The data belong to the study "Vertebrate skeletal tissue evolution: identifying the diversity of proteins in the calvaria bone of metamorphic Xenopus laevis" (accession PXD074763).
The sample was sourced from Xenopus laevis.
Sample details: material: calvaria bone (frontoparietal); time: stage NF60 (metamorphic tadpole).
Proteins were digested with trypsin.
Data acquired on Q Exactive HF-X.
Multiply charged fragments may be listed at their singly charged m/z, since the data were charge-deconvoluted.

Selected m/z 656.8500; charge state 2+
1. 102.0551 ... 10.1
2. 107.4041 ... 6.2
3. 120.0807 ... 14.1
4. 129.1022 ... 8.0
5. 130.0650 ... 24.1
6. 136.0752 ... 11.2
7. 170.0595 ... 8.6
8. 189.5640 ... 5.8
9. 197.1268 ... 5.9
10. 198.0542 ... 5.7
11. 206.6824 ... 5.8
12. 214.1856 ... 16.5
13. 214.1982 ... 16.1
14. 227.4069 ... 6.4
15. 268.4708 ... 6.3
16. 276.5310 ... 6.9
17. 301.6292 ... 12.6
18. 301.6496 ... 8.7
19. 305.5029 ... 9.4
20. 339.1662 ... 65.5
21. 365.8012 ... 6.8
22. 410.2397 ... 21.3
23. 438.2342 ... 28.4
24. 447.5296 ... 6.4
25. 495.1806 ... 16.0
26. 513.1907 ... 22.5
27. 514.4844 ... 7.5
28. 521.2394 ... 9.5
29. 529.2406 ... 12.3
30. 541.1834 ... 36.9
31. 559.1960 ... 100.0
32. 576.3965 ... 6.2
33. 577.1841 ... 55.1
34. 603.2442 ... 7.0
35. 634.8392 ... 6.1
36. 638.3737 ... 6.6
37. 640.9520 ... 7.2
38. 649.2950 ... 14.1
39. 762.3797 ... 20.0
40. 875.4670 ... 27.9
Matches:
* (pyro)-QLNVLIQENMK (99%)
Molecular formula: C57H97N15O18S; Calculated monoisotopic mass: 1311.6857 Da; Mass error: -0.2 ppm; Matched intensity: 31%; Cleavages seen: 5 of 10; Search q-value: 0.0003; Neutral mass: 1311.685 Da; Order taken from the database: Q1-N3, E8-K11
Peaks accounted for: 339.1662 b3+; 438.2342 b4+; 875.4670 y7+; 410.2397 a4+; 762.3797 y6+; 649.2950 y5+; 102.0551 immonium E; 521.2394 y4+; 129.1022 y1-H2O+; 197.1268 a2+